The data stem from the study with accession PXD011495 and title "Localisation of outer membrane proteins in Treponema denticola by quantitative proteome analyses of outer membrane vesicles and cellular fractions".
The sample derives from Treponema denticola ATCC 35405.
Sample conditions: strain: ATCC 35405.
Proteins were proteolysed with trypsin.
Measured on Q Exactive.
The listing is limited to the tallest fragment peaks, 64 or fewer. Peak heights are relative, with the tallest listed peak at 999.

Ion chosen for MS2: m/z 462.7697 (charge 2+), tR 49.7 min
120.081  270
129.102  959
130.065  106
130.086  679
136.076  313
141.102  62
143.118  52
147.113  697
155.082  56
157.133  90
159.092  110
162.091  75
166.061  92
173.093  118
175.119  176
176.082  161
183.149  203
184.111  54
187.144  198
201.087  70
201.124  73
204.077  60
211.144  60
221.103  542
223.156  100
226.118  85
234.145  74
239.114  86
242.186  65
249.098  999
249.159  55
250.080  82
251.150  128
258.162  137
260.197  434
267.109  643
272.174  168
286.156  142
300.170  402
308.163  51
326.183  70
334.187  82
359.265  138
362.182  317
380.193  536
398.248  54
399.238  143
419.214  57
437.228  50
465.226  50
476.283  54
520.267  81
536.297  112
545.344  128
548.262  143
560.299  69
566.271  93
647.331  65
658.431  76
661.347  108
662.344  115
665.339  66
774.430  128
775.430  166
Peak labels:
* 147.113 = y(1)
* 260.197 = y(2)
* 359.265 = y(3)
* 545.344 = y(4)
* 658.431 = y(5)
* 398.248 = y(6)++
* 267.109 = b(2)
* 380.193 = b(3)
* 566.271 = b(4)
* 665.339 = b(5)
* 129.102 = y(1)-H2O
* 130.086 = y(1)-NH3
* 242.186 = y(2)-H2O
* 249.098 = b(2)-H2O
* 362.182 = b(3)-H2O
* 548.262 = b(4)-H2O
* 647.331 = b(5)-H2O
* 239.114 = a(2)
* 223.156 = int(HI-CO)
* 251.150 = int(HI)
* 258.162 = int(WV-CO)
* 272.174 = int(IW-CO)
* 286.156 = int(WV)
* 300.170 = int(IW)
* 399.238 = int(IWV)
* 437.228 = int(HIW)
* 536.297 = int(HIWV)
* 159.092 = Imm-W
Potential peptides:
1. EHIWVLK	0.99
Mods: none
Theoretical neutral mass: 923.5229 Da
Explained intensity: 65%
Bonds covered: 6 of 6
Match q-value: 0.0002
Species: Treponema denticola